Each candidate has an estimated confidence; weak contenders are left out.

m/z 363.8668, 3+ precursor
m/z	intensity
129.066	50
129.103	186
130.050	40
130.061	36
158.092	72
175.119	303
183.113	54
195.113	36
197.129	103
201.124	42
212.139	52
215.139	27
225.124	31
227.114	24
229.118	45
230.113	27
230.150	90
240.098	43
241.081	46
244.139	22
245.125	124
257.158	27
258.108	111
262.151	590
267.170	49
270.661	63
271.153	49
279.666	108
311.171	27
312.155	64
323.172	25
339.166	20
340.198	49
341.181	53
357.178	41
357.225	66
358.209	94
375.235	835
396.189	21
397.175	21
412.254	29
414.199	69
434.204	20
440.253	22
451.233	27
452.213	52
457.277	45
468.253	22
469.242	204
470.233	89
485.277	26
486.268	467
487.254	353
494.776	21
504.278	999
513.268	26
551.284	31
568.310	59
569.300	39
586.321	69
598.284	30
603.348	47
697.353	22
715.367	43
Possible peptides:
1. TKQEVEISR: secure, 99%
PTMs: none
Elemental formula: C45H80N14O17
Intensity explained: 77%
Cleavages seen: 8 of 8
Source protein: Ubiquitin carboxyl-terminal hydrolase 10 (USP10, Q14694)
Taxon: Homo sapiens
Residues whose order the peaks leave open: none
Fragment matches: y1 (175.119), y2 (262.151), y3 (375.235), y4 (504.278), y5 (603.348), y8²⁺ (494.776), b2 (230.150), b3 (358.209), b4 (487.254), b5 (586.321), b6 (715.367), y1-NH3 (158.092), y2-H2O (244.139), y2-NH3 (245.125), y3-H2O (357.225), y4-H2O (486.268), b2-H2O (212.139), b3-H2O (340.198), b3-NH3 (341.181), b4-H2O (469.242), b5-H2O (568.310), b5-NH3 (569.300), b6-H2O (697.353), int. IS-H2O (183.113), int. IS (201.124), int. EV (229.118), int. QE-CO (230.113), int. QE-H2O (240.098), int. QE (258.108), int. QEV-H2O (339.166), int. QEV (357.178)

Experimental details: Species sampled: Homo sapiens. Digestion of the proteins employed trypsin. MS/MS fragmentation: HCD.